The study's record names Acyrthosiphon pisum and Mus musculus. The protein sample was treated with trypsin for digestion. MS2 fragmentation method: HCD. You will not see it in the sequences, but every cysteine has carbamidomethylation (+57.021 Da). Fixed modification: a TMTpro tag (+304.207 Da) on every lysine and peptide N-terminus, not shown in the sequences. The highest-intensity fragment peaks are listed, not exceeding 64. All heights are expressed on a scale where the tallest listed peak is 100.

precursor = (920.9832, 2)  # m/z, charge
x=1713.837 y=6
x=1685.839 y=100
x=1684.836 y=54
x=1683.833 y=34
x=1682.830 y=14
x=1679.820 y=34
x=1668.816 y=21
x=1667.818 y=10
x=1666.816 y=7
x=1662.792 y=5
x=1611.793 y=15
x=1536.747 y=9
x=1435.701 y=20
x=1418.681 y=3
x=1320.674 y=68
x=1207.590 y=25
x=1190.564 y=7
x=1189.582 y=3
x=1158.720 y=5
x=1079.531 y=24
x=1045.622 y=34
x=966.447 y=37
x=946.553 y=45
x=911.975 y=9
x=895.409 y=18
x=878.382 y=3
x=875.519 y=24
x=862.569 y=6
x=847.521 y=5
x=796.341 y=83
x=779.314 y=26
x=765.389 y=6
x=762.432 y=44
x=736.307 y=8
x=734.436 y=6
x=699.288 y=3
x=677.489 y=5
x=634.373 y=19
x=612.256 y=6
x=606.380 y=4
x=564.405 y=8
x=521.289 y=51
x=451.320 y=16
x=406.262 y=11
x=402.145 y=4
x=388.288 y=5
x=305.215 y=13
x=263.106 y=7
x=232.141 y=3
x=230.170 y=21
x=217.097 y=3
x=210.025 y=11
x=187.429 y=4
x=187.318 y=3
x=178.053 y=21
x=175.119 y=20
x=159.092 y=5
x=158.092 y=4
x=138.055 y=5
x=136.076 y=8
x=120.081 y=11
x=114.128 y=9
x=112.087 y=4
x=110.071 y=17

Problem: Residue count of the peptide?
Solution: Length: 14 residues.

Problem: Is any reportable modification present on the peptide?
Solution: Nope.

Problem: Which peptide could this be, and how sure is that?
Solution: TDIQIAVPSGCYGR
Estimated probability: 99%

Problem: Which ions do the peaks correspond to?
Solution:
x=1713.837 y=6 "?"
x=1685.839 y=100 "?"
x=1684.836 y=54 "?"
x=1683.833 y=34 "?"
x=1682.830 y=14 "?"
x=1679.820 y=34 "?"
x=1668.816 y=21 "?"
x=1667.818 y=10 "?"
x=1666.816 y=7 "?"
x=1662.792 y=5 "?"
x=1611.793 y=15 "?"
x=1536.747 y=9 "?"
x=1435.701 y=20 "y13"
x=1418.681 y=3 "y13-17"
x=1320.674 y=68 "y12"
x=1207.590 y=25 "y11"
x=1190.564 y=7 "y11-17"
x=1189.582 y=3 "y11-18"
x=1158.720 y=5 "?"
x=1079.531 y=24 "y10"
x=1045.622 y=34 "b7"
x=966.447 y=37 "y9"
x=946.553 y=45 "b6"
x=911.975 y=9 "prec-18^2"
x=895.409 y=18 "y8"
x=878.382 y=3 "y8-17"
x=875.519 y=24 "b5"
x=862.569 y=6 "?"
x=847.521 y=5 "a5"
x=796.341 y=83 "y7"
x=779.314 y=26 "y7-17"
x=765.389 y=6 "?"
x=762.432 y=44 "b4"
x=736.307 y=8 "?"
x=734.436 y=6 "a4"
x=699.288 y=3 "y6"
x=677.489 y=5 "?"
x=634.373 y=19 "b3"
x=612.256 y=6 "y5"
x=606.380 y=4 "a3"
x=564.405 y=8 "?"
x=521.289 y=51 "b2"
x=451.320 y=16 "?"
x=406.262 y=11 "b1"
x=402.145 y=4 "PSGC internal"
x=388.288 y=5 "?"
x=305.215 y=13 "tag ion"
x=263.106 y=7 "?"
x=232.141 y=3 "y2"
x=230.170 y=21 "?"
x=217.097 y=3 "?"
x=210.025 y=11 "?"
x=187.429 y=4 "?"
x=187.318 y=3 "?"
x=178.053 y=21 "?"
x=175.119 y=20 "y1"
x=159.092 y=5 "?"
x=158.092 y=4 "y1-17"
x=138.055 y=5 "?"
x=136.076 y=8 "Imm-Y"
x=120.081 y=11 "?"
x=114.128 y=9 "?"
x=112.087 y=4 "Imm-R-17"
x=110.071 y=17 "?"

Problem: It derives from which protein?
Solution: Deoxyuridine 5'-triphosphate nucleotidohydrolase (Dut, Q9CQ43, Mus musculus), residues 66 to 79.

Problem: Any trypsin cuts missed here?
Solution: None.

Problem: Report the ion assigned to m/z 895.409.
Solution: That peak, m/z 895.409, is y8: the last 8 residues (VPSGCYGR), charge 1+.